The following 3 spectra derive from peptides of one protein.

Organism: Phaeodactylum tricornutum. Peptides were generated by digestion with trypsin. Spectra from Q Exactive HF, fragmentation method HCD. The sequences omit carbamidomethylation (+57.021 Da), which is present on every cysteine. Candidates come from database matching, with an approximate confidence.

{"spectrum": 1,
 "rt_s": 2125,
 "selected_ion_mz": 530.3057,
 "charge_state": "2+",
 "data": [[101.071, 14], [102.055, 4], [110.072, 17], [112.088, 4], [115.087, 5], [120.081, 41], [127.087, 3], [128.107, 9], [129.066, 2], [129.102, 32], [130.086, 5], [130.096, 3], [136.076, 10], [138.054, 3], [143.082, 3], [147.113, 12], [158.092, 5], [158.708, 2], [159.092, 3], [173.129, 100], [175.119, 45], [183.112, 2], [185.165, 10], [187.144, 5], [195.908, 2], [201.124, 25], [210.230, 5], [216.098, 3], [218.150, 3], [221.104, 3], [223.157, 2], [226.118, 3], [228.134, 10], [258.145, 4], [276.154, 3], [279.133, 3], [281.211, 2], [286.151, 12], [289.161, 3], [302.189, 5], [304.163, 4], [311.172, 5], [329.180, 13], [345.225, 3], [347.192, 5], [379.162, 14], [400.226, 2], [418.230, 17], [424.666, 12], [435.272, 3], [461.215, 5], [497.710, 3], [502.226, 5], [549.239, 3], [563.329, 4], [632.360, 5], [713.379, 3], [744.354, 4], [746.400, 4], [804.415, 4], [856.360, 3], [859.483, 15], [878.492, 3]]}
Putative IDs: {"TVLNTIAAEK": "secure"}
Identified fragments: imm. E (102.055); y1-H2O (129.102); y1-NH3 (130.086); y1 (147.113); a2 (173.129); b2-H2O (183.112); b2 (201.124); y2-H2O (258.145); y2 (276.154); y3-H2O (329.180); y3 (347.192); y4 (418.230); y6 (632.360); y7 (746.400); y8 (859.483)

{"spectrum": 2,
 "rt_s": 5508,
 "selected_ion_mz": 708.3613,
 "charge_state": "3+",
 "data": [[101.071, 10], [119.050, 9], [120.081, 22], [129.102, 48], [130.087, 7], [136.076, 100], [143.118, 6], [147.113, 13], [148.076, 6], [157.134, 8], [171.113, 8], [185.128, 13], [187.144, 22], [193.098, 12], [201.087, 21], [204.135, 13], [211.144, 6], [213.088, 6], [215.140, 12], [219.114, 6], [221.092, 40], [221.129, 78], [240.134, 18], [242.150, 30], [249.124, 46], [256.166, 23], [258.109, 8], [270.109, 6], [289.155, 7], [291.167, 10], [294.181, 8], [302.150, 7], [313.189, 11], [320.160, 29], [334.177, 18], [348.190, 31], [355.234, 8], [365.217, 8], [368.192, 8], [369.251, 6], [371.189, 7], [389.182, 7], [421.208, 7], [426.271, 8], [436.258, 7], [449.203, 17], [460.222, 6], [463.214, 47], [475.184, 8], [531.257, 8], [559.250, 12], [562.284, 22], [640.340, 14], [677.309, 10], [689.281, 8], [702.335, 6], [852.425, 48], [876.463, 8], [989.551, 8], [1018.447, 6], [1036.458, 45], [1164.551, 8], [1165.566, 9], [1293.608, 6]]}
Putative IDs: {"YGLAALLQEKPFDDVN[Deamidated]GSGK": "secure"}
Identified fragments: imm. Q (101.071); imm. F (120.081); y1-H2O (129.102); y1-NH3 (130.087); imm. Y (136.076); y1 (147.113); a2 (193.098); y2 (204.135); b2 (221.092); int(GLA) (242.150); int(LAA) (256.166); y3 (291.167); int(GLAA) (313.189); b3 (334.177); y4 (348.190); int(LLQ) (355.234); int(LAAL) (369.251); int(ALLQ) (426.271); y5 (463.214); int(PFDD) (475.184); y6 (562.284); y7 (677.309); int(PFDDVN[Deamidated]) (689.281); y10-H2O (1018.447); y10 (1036.458); y11 (1164.551); y12 (1293.608)

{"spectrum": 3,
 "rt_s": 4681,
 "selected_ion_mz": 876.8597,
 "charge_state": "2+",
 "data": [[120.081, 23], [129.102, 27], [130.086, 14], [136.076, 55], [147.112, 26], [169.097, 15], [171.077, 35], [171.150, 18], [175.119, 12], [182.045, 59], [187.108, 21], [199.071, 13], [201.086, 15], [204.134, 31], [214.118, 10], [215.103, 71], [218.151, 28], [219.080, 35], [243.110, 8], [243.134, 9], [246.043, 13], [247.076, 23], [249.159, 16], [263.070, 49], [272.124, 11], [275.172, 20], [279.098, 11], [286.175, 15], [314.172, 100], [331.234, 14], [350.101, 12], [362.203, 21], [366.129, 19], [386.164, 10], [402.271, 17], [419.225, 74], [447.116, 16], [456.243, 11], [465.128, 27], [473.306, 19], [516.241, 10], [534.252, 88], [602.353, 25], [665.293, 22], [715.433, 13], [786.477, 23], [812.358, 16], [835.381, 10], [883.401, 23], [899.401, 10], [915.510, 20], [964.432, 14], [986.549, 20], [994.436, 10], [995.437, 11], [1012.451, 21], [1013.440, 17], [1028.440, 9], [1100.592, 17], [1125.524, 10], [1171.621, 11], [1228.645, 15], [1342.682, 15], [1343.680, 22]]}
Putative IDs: {"DM[Oxidation]SDYIEAFMN[Deamidated]GSAGK": "secure"}
Identified fragments: imm. F (120.081); y1-H2O (129.102); y1-NH3 (130.086); imm. Y (136.076); y1 (147.112); y2-NH3 (187.108); b2-CH4SO (199.071); y2 (204.134); b2 (263.070); y3 (275.172); int(IEA) (314.172); b3 (350.101); y4 (362.203); int(SDY) (366.129); y5 (419.225); b4-H2O (447.116); b4 (465.128); y6-H2O (516.241); y6 (534.252); y7 (665.293); y8 (812.358); y9 (883.401); y10-H2O (994.436); y10-H2O M+1 (995.437); y11 (1125.524)

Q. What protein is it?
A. GLNA, glutamine synthase (GLNA, B7G6Q6).

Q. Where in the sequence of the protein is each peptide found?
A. YGLAALLQEKPFDDVNGSGK (331-350), DMSDYIEAFMNGSAGK (428-443), TVLNTIAAEK (497-506).

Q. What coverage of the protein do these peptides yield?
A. 6% coverage, from 46 of 716 residues.